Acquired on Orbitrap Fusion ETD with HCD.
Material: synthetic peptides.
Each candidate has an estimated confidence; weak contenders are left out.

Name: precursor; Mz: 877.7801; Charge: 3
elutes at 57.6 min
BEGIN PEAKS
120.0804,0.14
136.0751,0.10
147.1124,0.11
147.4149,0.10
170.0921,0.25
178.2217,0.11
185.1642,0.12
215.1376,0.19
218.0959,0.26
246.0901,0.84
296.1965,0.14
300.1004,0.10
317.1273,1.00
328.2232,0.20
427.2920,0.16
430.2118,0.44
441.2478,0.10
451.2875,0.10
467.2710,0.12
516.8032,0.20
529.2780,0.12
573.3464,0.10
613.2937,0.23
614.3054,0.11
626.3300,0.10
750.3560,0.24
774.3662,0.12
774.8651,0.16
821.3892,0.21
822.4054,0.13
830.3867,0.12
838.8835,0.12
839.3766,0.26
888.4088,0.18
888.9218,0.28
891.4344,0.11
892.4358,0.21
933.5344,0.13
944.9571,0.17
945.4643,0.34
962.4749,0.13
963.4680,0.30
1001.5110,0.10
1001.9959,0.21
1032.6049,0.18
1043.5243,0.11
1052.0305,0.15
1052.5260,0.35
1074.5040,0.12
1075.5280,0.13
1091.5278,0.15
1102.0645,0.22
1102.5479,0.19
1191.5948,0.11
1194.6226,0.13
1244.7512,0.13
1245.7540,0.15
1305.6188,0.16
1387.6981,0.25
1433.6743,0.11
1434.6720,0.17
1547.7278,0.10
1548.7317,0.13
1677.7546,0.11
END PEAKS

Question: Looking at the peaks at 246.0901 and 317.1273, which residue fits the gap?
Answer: Spacing 71.0372 -> alanine (A), residue mass 71.0371.

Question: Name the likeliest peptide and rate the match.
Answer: NMALVTLLVENGADVQAAAHGDFFK (confidence 99%)

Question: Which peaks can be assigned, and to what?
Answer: F immonium = 120.0804, y1 = 147.1124, internal TL = 215.1376, a2 = 218.0959, b2 = 246.0901, b3-17 = 300.1004, b3 = 317.1273, internal TLL = 328.2232, internal LVTL = 427.2920, b4 = 430.2118, y3 = 441.2478, b5 = 529.2780, y5 = 613.2937, y5 M+1 = 614.3054, y6 = 750.3560, y15^2 = 774.3662, y15^2 M+1 = 774.8651, y7 = 821.3892, y7 M+1 = 822.4054, y16^2 = 838.8835, y17^2 = 888.4088, y17^2 M+1 = 888.9218, y8 = 892.4358, y18^2 = 944.9571, y9-18 = 945.4643, y9 = 963.4680, y19^2 = 1001.5110, y19^2 M+1 = 1001.9959, y20-17^2 = 1043.5243, y20^2 = 1052.0305, y20^2 M+1 = 1052.5260, y10-17 = 1074.5040, y10 = 1091.5278, y12 = 1305.6188, y14 = 1433.6743, y14 M+1 = 1434.6720, y15 = 1547.7278, y15 M+1 = 1548.7317

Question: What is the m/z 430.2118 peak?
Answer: m/z 430.2118 is b4: the first 4 residues (NMAL), charge 1+.

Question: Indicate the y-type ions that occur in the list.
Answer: y1, y3, y5, y6, y7, y8, y9, y10, y12, y14, y15, y16, y17, y18, y19 and y20.